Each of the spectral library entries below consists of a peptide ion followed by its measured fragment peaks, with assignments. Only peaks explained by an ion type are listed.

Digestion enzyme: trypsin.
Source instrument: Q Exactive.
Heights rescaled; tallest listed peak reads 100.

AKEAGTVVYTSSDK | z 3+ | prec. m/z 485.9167
129.102	58 <y1-H2O>
130.086	24 <y1-NH3>
136.076	53 <Y immonium>
147.113	46 <y1>
192.102	4 <b4-NH3²⁺>
200.139	10 <b2>
258.145	4 <int(GTV)>
262.140	15 <y2>
311.171	5 <b3-H2O>
329.182	6 <b3>
349.171	21 <y3>
436.204	42 <y4>
440.216	6 <b5-NH3>
537.252	61 <y5>
540.278	23 <b6-H2O>
558.288	17 <b6>
629.362	4 <a7>
639.346	34 <b7-H2O>
657.357	35 <b7>
700.315	100 <y6>
756.425	8 <b8>
799.383	28 <y7>
Posterior probability: 99%

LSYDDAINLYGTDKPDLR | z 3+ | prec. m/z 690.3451
157.133	5 <int(AI-CO)>
173.129	18 <a2>
175.119	18 <y1>
183.113	8 <b2-H2O>
185.129	4 <int(AI)>
200.139	11 <int(IN-CO)>
201.124	17 <b2>
223.108	25 <int(SY-CO)>
228.135	17 <int(IN)>
233.093	5 <int(SY-H2O)>
251.103	11 <int(SY)>
279.098	8 <int(YD)>
288.203	97 <y2>
299.172	5 <int(AIN)>
300.155	6 <int(DAI)>
302.098	19 <int(DDA)>
341.219	6 <int(INL)>
394.124	18 <int(YDD)>
437.168	4 <int(YGTD)>
465.161	9 <int(YDDA)>
500.283	28 <y4>
628.378	62 <y5>
646.336	7 <y11²⁺>
743.404	8 <y6>
795.912	5 <y14²⁺>
844.454	13 <y7>
901.476	79 <y8>
1064.538	100 <y9>
1177.625	33 <y10>
1274.639	12 <y11-NH3>
1291.666	63 <y11>
1404.741	19 <y12>
1705.838	12 <y15>
Posterior probability: 99%

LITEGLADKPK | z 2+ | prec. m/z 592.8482
84.081	39 <K-NH3 immonium>
86.097	100 <L/I immonium>
129.102	42 <y1-H2O>
130.087	10 <y1-NH3>
147.113	25 <y1>
199.181	63 <a2>
226.155	8 <y2-H2O>
227.176	16 <b2>
244.166	19 <y2>
288.119	11 <int(TEG)>
357.178	6 <int(GLAD)>
372.261	13 <y3>
487.288	6 <y4>
558.327	15 <y5>
728.431	36 <y7>
857.473	13 <y8>
958.521	93 <y9>
Posterior probability: 99%

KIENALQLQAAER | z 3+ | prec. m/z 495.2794
143.082	4 <int(AA)>
158.092	5 <y1-NH3>
173.092	6 <int(AE-CO)>
175.119	42 <y1>
201.087	6 <int(AE)>
242.150	10 <int(LQ)>
278.645	10 <y5-H2O²⁺>
287.135	6 <y2-NH3>
297.119	5 <int(ENA-H2O)>
304.162	10 <y2>
315.130	13 <int(ENA)>
358.173	8 <y3-NH3>
375.199	27 <y3>
399.218	5 <y7-H2O²⁺>
428.216	12 <int(IENA)>
429.211	7 <y4-NH3>
446.236	100 <y4>
468.245	14 <b4-NH3>
485.274	10 <b4>
511.290	8 <b9-NH3²⁺>
528.315	5 <a5>
539.285	29 <b5-NH3>
556.312	79 <b5>
557.269	42 <y5-NH3>
574.294	91 <y5>
641.400	11 <a6>
652.370	16 <b6-NH3>
669.395	47 <b6>
687.377	98 <y6>
780.426	5 <b7-NH3>
797.450	32 <b7>
798.402	26 <y7-NH3>
815.439	35 <y7>
Posterior probability: 99%